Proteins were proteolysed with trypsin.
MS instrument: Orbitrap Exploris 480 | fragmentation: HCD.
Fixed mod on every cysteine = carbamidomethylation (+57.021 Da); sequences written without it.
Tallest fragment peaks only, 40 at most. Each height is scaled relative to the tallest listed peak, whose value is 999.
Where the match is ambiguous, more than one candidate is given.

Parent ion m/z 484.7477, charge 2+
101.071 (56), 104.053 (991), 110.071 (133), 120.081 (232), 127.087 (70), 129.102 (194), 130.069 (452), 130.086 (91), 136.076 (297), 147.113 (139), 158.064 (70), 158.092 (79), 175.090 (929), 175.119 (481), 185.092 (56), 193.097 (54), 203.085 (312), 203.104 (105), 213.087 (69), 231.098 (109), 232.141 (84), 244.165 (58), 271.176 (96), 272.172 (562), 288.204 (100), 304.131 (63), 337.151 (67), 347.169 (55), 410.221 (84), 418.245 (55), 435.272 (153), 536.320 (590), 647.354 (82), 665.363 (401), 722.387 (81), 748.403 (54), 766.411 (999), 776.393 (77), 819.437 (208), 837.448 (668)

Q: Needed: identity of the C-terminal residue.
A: Arginine, written R.

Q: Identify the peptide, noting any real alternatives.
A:
  MATETFLR (0.99)

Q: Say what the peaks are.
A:
- imm. M, 104.053
- imm. F, 120.081
- y1-NH3, 158.092
- a2, 175.090
- y1, 175.119
- b2, 203.085
- int. TE-CO, 203.104
- int. TE-H2O, 213.087
- int. TE, 231.098
- y2-NH3, 271.176
- y2, 288.204
- b3, 304.131
- y7-H2O 2+, 410.221
- y3-NH3, 418.245
- y3, 435.272
- y4, 536.320
- y5-H2O, 647.354
- y5, 665.363
- y6-H2O, 748.403
- y6, 766.411
- y7-H2O, 819.437
- y7, 837.448

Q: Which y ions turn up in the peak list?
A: y1, y2, y3, y4, y5, y6 and y7.

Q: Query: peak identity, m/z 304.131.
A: Peak at m/z 304.131, assigned b3: the first 3 residues (MAT), charge 1+.